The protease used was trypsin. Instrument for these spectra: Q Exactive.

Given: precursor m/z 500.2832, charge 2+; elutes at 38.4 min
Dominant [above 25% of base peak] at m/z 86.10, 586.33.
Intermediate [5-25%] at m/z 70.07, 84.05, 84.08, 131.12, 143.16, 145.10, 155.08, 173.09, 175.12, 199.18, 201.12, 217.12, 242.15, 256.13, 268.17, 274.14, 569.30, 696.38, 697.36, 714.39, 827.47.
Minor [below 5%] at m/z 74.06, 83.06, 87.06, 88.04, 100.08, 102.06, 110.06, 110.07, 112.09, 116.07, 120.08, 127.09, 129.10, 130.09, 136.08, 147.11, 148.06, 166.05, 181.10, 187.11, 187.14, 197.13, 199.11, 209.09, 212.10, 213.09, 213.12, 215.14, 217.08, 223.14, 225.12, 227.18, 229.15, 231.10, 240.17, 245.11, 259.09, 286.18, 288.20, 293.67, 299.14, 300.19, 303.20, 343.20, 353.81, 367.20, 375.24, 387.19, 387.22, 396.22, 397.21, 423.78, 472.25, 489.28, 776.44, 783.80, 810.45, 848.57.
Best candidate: ATLQPNSLR
Probability: 99%
Runners-up: none in contention
Formula: C42H74N14O14
Theoretical neutral mass: 998.5509 Da
Precursor error: +1.0 ppm
Peaks accounted for: 70.07 immonium P, 74.06 immonium T, 84.05 immonium Q-NH3, 86.10 immonium L/I, 87.06 immonium N, 112.09 immonium R-NH3, 145.10 a_2, 155.08 b_2-H2O, 173.09 b_2, 175.12 y_1, 187.14 int. TL-CO, 197.13 int. TL-H2O, 201.12 int. SL, 212.10 int. PN, 215.14 int. TL, 242.15 int. LQ, 268.17 b_3-H2O, 286.18 b_3, 288.20 y_2, 293.67 y_5++, 299.14 int. PNS, 343.20 int. TLQ, 375.24 y_3, 396.22 b_4-H2O, 397.21 b_4-NH3, 472.25 y_4-NH3, 489.28 y_4, 569.30 y_5-NH3, 586.33 y_5, 696.38 y_6-H2O, 697.36 y_6-NH3, 714.39 y_6, 810.45 y_7-NH3, 827.47 y_7